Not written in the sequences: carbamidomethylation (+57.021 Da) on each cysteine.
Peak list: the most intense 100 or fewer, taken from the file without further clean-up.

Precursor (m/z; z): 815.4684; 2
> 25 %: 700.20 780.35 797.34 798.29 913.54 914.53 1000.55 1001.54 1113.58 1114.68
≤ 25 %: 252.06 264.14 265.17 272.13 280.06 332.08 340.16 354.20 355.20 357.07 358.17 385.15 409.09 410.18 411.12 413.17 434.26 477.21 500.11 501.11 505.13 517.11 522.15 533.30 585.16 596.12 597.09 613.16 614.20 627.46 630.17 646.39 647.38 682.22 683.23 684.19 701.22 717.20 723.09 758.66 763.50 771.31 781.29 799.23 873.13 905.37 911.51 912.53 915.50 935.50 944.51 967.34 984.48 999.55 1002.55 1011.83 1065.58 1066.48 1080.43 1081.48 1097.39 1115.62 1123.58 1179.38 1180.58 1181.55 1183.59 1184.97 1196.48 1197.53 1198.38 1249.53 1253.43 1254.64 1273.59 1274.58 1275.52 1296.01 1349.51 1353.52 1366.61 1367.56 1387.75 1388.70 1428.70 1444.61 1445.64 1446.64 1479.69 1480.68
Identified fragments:
264.14	y2
434.26	y4
533.30	y5
646.39	y6
913.54	y9
1000.55	y10
1113.58	y11
1273.59	y12
1387.75	y13
723.09	y14^2+
758.66	y15^2+
357.07	b4
517.11	b5
630.17	b6
717.20	b7
984.48	b10
1097.39	b11
1196.48	b12
1366.61	b14
1479.69	b15
340.16	b4-NH3
500.11	b5-NH3
613.16	b6-NH3
700.20	b7-NH3
967.34	b10-NH3
1080.43	b11-NH3
614.20	b6-NH3 iso1
647.38	y6 iso1
701.22	b7-NH3 iso1
914.53	y9 iso1
1001.54	y10 iso1
1114.68	y11 iso1
1197.53	b12 iso1
1274.58	y12 iso1
1367.56	b14 iso1
1388.70	y13 iso1
1480.68	b15 iso1
Interpretation: NAGNCLSPAVIVGLLK(+4.03)
How sure: 0.99
Error: +0.0 ppm | Cleavages seen: 12 of 15 | Organism: Homo sapiens | Order not fixed by the main ion series: P8-V10, G13-L14

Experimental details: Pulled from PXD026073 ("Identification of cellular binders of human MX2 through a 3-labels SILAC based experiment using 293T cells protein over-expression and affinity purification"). Organism(s): Homo sapiens. Proteolysis was carried out with trypsin. Tandem mass spectra were obtained on LTQ Orbitrap Velos. Fragment tolerance: 0.5 m/z.